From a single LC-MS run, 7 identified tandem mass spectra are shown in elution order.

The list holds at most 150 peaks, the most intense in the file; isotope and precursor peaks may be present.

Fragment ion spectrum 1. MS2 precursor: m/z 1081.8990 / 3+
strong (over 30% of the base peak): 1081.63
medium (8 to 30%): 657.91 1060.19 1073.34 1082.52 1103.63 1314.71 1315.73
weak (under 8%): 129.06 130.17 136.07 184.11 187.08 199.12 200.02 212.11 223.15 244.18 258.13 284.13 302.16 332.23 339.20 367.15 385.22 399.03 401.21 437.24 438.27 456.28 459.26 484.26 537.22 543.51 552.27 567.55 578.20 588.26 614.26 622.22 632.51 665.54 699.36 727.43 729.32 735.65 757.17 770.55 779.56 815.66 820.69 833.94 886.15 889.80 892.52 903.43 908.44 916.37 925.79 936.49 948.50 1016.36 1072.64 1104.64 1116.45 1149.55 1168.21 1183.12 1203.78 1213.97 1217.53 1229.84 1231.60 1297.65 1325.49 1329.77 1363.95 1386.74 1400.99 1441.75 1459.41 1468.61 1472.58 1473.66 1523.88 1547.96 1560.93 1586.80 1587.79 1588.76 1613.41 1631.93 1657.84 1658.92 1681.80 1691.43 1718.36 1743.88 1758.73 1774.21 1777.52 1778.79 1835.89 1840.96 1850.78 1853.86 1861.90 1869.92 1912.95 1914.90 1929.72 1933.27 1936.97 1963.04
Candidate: KPTPIQLNPNPEGTAVNGTPTAETNLEALQK
Confidence: 0.99
Mods: none
Chemical formula: C140H231N39O49
Ions assigned:
y4	459.26
y5	588.26
y7	815.66
y8	916.37
y10	1116.45
y11	1217.53
y12	1314.71
y12^2+	657.91
y14	1472.58
y15	1586.80
y19	1914.90
y28^2+	1459.41
b5	537.22
b8	892.52
b10	1103.63
b10^2+	552.27
b12	1329.77
b13	1386.74
b16	1657.84
y1-18	129.06
y2-17	258.13
y12-17	1297.65
b19-17	1912.95
b10 iso1	1104.64
y12 iso1	1315.73
b16 iso1	1658.92

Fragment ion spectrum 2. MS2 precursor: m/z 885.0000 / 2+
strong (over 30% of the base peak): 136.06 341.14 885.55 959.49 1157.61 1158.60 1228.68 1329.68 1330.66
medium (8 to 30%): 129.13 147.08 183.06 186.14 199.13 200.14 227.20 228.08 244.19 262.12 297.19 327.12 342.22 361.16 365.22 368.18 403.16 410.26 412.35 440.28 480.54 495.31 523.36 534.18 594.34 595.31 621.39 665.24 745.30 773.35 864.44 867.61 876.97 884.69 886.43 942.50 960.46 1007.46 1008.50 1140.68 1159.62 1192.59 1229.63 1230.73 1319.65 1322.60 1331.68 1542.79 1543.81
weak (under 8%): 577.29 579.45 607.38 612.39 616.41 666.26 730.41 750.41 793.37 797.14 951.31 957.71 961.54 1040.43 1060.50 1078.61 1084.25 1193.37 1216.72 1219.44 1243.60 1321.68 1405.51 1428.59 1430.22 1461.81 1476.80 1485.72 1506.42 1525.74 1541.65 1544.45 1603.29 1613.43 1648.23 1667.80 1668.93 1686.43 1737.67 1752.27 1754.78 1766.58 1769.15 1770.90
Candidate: ILNVTAPTPQQLQAFK
Confidence: 0.99
Mods: none
Chemical formula: C81H133N21O23
Ions assigned:
y1	147.08
y3	365.22
y8	959.49
y8^2+	480.54
y9	1060.50
y10	1157.61
y10^2+	579.45
y11	1228.68
y12	1329.68
y14	1542.79
b2	227.20
b3	341.14
b4	440.28
b6	612.39
y1-18	129.13
y8-17	942.50
y10-17	1140.68
y14-17	1525.74
b5-18	523.36
b6-18	594.34
b6-17	595.31
b8-17	793.37
a2	199.13
a4	412.35
parent-17^2+	876.97
y8 iso1	960.46
y10 iso1	1158.60
y11 iso1	1229.63
y12 iso1	1330.66
y14 iso1	1543.81

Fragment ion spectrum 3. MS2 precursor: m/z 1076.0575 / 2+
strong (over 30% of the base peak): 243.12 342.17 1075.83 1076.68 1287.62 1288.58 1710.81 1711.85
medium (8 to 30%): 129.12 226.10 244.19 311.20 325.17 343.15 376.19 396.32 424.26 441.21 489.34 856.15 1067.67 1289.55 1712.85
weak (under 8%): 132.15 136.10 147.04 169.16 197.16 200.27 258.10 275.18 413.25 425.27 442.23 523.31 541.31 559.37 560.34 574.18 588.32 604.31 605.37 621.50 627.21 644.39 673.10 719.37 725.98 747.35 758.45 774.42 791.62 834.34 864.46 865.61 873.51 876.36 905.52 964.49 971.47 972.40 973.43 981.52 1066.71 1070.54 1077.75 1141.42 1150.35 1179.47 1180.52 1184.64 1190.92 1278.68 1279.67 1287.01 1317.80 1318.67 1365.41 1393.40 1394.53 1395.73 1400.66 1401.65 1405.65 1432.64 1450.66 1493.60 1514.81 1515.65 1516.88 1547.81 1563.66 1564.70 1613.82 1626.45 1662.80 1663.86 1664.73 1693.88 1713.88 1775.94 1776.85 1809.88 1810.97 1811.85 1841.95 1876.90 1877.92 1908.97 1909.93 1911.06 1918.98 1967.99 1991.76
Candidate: KFGGTIDDCELVDGLVLTQK
Confidence: 0.90
Other contenders: NQVVPVNIPDAQEGMLEVAK (confidence 0.05)
Mods: none
Chemical formula: C94H155N23O32S
Ions assigned, assuming the first:
y1	147.04
y2	275.18
y3	376.19
y4	489.34
y5	588.32
y7	758.45
y8	873.51
y12	1317.80
y14	1547.81
y14^2+	774.42
b6	604.31
b7	719.37
b8	834.34
b11	1179.47
b12	1278.68
b14	1450.66
b15	1563.66
b16	1662.80
b17	1775.94
b18	1876.90
y1-18	129.12
y12 iso1	1318.67
b15 iso1	1564.70
b16 iso1	1663.86

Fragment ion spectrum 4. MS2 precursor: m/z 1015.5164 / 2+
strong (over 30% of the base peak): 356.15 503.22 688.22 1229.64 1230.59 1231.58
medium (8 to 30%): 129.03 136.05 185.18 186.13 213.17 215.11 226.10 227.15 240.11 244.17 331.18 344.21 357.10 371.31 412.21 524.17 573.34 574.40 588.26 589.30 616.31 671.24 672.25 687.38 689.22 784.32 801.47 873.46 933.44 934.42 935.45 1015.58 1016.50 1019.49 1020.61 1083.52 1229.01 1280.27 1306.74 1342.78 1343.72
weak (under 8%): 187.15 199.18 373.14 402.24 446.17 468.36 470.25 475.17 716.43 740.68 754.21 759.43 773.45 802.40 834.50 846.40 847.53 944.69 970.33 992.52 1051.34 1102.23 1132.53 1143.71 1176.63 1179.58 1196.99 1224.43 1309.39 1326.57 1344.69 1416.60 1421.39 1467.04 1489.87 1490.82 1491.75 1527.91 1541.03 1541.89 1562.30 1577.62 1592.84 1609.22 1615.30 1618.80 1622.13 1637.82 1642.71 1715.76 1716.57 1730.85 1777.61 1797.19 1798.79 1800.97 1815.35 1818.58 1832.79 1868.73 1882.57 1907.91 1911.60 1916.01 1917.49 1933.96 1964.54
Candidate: ANPEEFIPIFANNPSELK
Confidence: 0.99
Mods: none
Chemical formula: C93H140N22O29
Ions assigned:
y5	573.34
y6	687.38
y9	1019.49
y10	1132.53
y11	1229.64
y12	1342.78
y13	1489.87
y14	1618.80
b2	186.13
b4	412.21
b6	688.22
b12	1343.72
y1-18	129.03
y3-18	371.31
y15-17	1730.85
b5-17	524.17
b6-17	671.24
b7-17	784.32
b12-17	1326.57
a7	773.45
y7 or b7	801.47
y5 iso1	574.40
b6-17 iso1	672.25
b6 iso1	689.22
y9 iso1	1020.61
b12 iso1	1344.69
y13 iso1	1490.82

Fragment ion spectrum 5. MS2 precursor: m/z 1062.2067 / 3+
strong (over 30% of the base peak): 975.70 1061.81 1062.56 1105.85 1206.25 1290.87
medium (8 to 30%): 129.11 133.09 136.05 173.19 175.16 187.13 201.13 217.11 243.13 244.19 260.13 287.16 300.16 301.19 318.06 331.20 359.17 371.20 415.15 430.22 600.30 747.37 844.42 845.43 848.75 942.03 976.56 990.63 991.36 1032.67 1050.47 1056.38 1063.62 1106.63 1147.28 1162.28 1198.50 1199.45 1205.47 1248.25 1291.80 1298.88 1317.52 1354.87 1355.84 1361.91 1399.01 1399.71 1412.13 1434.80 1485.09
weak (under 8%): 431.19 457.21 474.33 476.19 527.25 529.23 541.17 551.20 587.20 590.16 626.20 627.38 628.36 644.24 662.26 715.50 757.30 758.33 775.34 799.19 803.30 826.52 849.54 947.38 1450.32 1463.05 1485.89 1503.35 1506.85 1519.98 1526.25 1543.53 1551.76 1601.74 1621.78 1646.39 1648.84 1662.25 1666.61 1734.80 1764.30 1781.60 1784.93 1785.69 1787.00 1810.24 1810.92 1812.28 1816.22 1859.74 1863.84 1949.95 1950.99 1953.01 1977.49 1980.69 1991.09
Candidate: TDTASEGLSIFIGNLNSTKEFDELKDALR
Confidence: 0.99
Mods: none
Chemical formula: C138H222N36O50
Ions assigned:
y1	175.16
y3	359.17
y4	474.33
y6	715.50
y7	844.42
y13	1551.76
y19^2+	1105.85
y20^2+	1162.28
y21^2+	1205.47
y23^2+	1290.87
y25^2+	1399.01
y27^2+	1485.09
b2	217.11
b3	318.06
b5	476.19
b7	662.26
b8	775.34
b15	1519.98
y4-17	457.21
y7-18	826.52
y14-17	1648.84
b3-18	300.16
b4-18	371.20
b6-18	587.20
b7-18	644.24
b8-18	757.30
a8	747.37
y17^2+ or b19^2+	975.70
parent-18^3+	1056.38
y7 iso1	845.43

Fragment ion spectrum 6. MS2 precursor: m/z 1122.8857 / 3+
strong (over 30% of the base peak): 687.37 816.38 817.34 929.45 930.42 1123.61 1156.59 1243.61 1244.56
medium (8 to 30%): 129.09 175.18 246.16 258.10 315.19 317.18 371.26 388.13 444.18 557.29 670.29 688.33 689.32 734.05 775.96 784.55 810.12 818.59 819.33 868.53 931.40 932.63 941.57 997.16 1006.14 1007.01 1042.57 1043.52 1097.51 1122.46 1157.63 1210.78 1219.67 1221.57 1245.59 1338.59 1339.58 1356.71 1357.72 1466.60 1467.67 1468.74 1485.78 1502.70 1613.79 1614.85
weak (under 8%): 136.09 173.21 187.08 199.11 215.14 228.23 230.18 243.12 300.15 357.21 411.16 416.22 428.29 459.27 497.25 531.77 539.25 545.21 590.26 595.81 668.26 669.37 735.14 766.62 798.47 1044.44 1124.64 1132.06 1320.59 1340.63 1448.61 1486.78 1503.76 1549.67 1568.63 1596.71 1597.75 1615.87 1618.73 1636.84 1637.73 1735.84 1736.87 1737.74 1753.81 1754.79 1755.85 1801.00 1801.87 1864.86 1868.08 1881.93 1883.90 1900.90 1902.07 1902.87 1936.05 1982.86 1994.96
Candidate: EGISQEALHNQMQTSVQEISNLIEPMAAAAR
Confidence: 0.98
Mods: none
Chemical formula: C140H232N42O50S2
Ions assigned:
y1	175.18
y2	246.16
y3	317.18
y4	388.13
y5	459.27
y5^2+	230.18
y6	590.26
y7	687.37
y8	816.38
y9	929.45
y10	1042.57
y11	1156.59
y12	1243.61
y13	1356.71
y14	1485.78
y15	1613.79
y18	1900.90
b2	187.08
b3	300.15
b5^2+	258.10
b12	1338.59
b13	1466.60
b13^2+	734.05
b14^2+	784.55
b16	1753.81
b17	1881.93
b17^2+	941.57
b22^2+	1219.67
y4-17	371.26
y7-18	669.37
y14-18	1467.67
b5-18	497.25
b12-18	1320.59
b13-18	1448.61
b14-18	1549.67
b16-18	1735.84
b16-18^2+	868.53
b17-17	1864.86
b18-18^2+	997.16
b22-18^2+	1210.78
y7-17 or b12^2+	670.29
b15-17^2+ or b15-18^2+	819.33
b18^2+ or y19-18^2+	1006.14
b20-17^2+ or b20-18^2+	1097.51
y7 iso1	688.33
y8 iso1	817.34
y9 iso1	930.42
y10 iso1	1043.52
y11 iso1	1157.63
y12 iso1	1244.56
y13 iso1	1357.72
y14 iso1	1486.78
b16-18 iso1	1736.87
b16 iso1	1754.79

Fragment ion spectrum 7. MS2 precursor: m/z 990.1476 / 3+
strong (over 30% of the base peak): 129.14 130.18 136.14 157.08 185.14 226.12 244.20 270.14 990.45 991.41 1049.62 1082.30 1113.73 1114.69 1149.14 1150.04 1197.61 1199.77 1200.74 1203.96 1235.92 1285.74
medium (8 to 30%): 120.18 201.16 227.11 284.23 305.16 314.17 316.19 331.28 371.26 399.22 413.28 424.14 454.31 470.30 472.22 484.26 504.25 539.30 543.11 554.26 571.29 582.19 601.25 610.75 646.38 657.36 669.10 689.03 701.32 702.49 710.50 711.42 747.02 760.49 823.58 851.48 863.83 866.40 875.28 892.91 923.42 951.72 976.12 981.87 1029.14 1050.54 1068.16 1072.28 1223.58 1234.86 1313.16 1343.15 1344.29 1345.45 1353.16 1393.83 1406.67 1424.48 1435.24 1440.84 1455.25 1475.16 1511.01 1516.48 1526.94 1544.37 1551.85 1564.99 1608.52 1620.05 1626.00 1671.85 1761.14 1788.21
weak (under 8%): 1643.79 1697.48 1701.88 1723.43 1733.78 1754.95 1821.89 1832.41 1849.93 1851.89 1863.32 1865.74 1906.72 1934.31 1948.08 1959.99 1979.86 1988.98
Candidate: ALVDTATAGASLLNLCEKGDAMIM(ox)EETGK
Confidence: 0.95
Mods: oxidation on M24
Chemical formula: C123H210N32O46S3
Ions assigned:
y3	305.16
y6	710.50
y7	823.58
y11	1197.61
y16^2+	892.91
y19^2+	1049.62
y21^2+	1113.73
y22^2+	1149.14
y23^2+	1199.77
y25^2+	1285.74
y26^2+	1343.15
b2	185.14
b3	284.23
b4	399.22
b6	571.29
b17	1643.79
b24^2+	1203.96
y1-18	129.14
b15-18	1393.83
b18-17	1754.95
a2	157.08
a4	371.26

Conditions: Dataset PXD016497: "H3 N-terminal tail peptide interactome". In terms of species, the sample is from Xenopus laevis. The sample: material: egg extract; extract: biotinylated H3.3 N-terminal tail peptide pull-down, streptavidin beads. The peptides result from digestion with trypsin. Fragment spectra were generated by HCD and measured on Orbitrap Fusion. Low-resolution MS/MS; allow 0.5 m/z on fragment masses.